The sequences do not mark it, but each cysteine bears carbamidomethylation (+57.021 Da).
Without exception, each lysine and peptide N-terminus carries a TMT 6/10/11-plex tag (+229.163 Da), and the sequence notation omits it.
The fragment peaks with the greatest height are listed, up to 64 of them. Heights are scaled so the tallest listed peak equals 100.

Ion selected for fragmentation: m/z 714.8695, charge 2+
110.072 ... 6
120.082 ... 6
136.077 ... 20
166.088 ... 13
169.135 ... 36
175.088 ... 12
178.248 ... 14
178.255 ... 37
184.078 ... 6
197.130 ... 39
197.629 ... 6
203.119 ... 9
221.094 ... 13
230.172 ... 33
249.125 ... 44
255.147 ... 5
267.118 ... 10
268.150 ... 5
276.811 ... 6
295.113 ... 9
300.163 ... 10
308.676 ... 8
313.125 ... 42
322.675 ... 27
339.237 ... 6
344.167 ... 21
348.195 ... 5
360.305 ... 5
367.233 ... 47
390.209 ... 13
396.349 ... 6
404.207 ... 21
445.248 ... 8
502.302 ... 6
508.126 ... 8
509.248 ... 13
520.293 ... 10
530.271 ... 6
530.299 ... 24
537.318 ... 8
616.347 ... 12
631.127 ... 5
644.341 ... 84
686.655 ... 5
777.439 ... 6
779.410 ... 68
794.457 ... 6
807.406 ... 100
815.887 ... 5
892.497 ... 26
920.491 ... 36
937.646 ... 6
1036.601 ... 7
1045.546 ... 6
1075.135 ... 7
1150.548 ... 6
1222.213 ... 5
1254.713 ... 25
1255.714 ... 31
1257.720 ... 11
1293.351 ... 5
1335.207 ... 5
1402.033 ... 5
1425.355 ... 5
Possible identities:
1. HYNYIPVM[Oxidation]F - firm
Modified residues: oxidation on M8; Chemical formula: C66[13C]4H98N13[15N]O16S; Error: +9.4 ppm; Backbone bonds with an ion: 7 of 8; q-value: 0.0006; Species: Desulfitobacterium hafniense; Peptide ends: one end was not made by the enzyme; Order not shown by the fragments: P6-V7
Explained peaks:
imm. H 110.072
imm. F 120.082
imm. Y 136.077
y1 166.088
cleaved tag 230.172
y2-CH4SO 249.125
y2-H2O 295.113
y2 313.125
a1 339.237
PVM[Oxidation] internal 344.167
y3-CH4SO 348.195
b1 367.233
b4^2+ 404.207
y4-CH4SO 445.248
a2 502.302
y4 509.248
b2 530.299
a3 616.347
b3 644.341
a4 779.410
b4 807.406
a5 892.497
b5 920.491

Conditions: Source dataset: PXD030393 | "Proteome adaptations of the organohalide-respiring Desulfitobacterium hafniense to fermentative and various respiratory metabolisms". The sample was taken from Desulfitobacterium hafniense DCB-2. The sample: strain: DCB-2; material: cells; extract: OFF-Gel peptide fraction; fraction: 09. Digestion: trypsin. Instrument: Orbitrap Fusion Lumos, HCD.